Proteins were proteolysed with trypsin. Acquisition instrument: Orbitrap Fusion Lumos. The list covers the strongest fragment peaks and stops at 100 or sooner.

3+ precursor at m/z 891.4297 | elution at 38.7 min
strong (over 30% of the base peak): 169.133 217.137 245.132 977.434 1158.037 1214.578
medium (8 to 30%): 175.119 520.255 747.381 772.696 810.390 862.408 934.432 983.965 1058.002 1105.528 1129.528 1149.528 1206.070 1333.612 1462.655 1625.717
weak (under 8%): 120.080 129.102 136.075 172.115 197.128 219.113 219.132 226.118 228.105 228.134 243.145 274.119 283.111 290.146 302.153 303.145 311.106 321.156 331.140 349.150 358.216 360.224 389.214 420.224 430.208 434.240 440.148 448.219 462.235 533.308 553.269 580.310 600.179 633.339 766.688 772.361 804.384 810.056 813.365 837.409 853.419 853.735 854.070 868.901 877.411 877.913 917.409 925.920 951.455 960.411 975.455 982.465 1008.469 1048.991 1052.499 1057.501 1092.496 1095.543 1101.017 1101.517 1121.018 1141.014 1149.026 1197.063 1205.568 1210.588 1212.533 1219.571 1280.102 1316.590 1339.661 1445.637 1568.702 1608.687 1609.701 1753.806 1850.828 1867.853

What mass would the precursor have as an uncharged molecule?
The neutral mass is 2671.267 Da, from (m/z − 1.00728) × 3.

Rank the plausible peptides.
IMLGGSFVNKYENNKDDNIMVDR (near certain, 99%)

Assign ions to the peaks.
120.080: F immonium
136.075: Y immonium
175.119: y1
217.137: a2
228.134: int. NI
243.145: int. NK
245.132: b2
290.146: y2
302.153: int. MLG
349.150: int. GGSF
358.216: b3
389.214: y3
448.219: int. SFVN
520.255: y4
553.269: y9²⁺
633.339: y5
747.381: y6
772.361: y20³⁺
772.696: y20³⁺ isotope
810.056: y21³⁺
810.390: y21³⁺ isotope
813.365: y13²⁺
853.735: y22³⁺
854.070: y22³⁺ isotope
862.408: y7
868.901: y14-NH3²⁺
877.411: y14²⁺
877.913: y14²⁺ isotope
925.920: y15-NH3²⁺
934.432: y15²⁺
960.411: y8-NH3
975.455: y16-NH3²⁺
977.434: y8
983.965: y16²⁺
1048.991: y17-NH3²⁺
1057.501: y17²⁺
1058.002: y17²⁺ isotope
1092.496: y18-NH3²⁺
1101.017: y18²⁺
1101.517: y18²⁺ isotope
1105.528: y9
1121.018: y19-NH3²⁺
1129.528: y19²⁺
1149.026: y20-H2O²⁺
1149.528: y20-NH3²⁺
1158.037: y20²⁺
1205.568: y21-H2O²⁺
1206.070: y21-NH3²⁺
1214.578: y21²⁺
1219.571: y10
1280.102: y22²⁺
1316.590: y11-NH3
1333.612: y11
1339.661: b12
1445.637: y12-NH3
1462.655: y12
1608.687: y13-NH3
1609.701: y13-NH3 isotope
1625.717: y13
1753.806: y14
1850.828: y15-NH3
1867.853: y15